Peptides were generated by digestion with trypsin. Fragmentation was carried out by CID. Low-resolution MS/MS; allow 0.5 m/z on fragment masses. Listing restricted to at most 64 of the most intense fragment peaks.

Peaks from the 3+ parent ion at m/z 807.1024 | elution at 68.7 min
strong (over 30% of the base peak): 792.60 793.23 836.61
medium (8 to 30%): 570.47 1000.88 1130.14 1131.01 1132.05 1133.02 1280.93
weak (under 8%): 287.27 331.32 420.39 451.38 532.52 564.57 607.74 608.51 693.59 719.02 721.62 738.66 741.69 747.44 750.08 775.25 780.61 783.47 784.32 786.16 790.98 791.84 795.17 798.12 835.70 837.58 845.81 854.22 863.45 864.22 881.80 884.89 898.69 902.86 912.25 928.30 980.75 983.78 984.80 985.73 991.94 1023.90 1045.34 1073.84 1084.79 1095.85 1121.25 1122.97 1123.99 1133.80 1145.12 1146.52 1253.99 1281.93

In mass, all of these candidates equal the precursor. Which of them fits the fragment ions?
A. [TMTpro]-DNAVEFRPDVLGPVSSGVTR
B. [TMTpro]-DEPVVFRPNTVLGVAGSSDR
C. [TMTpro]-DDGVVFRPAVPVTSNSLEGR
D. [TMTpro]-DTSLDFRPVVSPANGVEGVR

D, sequence [TMTpro]-DTSLDFRPVVSPANGVEGVR.

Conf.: 0.99
Annotated peaks: {"y3": 331.32, "y9": 898.69, "y10": 985.73, "y13": 1280.93, "y14^2": 719.02, "y15^2": 792.60, "y19^2": 1000.88, "b1": 420.39, "b3": 608.51, "b5": 836.61, "b7^2": 570.47, "b17^2": 1045.34, "b18^2": 1073.84, "b5 M+1": 837.58, "y13 M+1": 1281.93}